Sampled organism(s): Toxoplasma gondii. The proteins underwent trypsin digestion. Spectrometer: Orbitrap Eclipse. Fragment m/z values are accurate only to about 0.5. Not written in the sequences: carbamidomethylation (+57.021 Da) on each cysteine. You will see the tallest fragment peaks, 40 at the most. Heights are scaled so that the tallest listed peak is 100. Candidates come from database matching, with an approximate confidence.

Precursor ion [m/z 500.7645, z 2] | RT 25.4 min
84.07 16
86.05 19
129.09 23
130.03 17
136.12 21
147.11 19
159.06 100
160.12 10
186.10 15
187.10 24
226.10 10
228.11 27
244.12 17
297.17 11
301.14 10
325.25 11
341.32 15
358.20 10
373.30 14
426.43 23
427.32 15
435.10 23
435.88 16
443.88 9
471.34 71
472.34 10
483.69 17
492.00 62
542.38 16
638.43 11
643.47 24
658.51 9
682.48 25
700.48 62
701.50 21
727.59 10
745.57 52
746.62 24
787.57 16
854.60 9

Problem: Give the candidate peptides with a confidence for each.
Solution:
1. GGWGTAPGAVK, 0.99

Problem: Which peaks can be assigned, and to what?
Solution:
  129.09 y1-H2O
  147.11 y1
  159.06 imm(W)
  228.11 y2-H2O
  301.14 b3
  358.20 b4
  443.88 y9 2+
  471.34 y5
  492.00 parent-H2O 2+
  542.38 y6
  643.47 y7
  700.48 y8
  701.50 y8 isotope
  854.60 b10

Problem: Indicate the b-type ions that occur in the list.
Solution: b3, b4 and b10.

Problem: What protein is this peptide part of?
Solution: Acyltransferase domain-containing protein (TGME49_240860, A0A125YWP9), residues 143 to 153.

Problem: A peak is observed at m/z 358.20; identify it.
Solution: Assignment for m/z 358.20: b4, i.e. the first 4 residues (GGWG), charge 1+.

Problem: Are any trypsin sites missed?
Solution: No missed cleavages.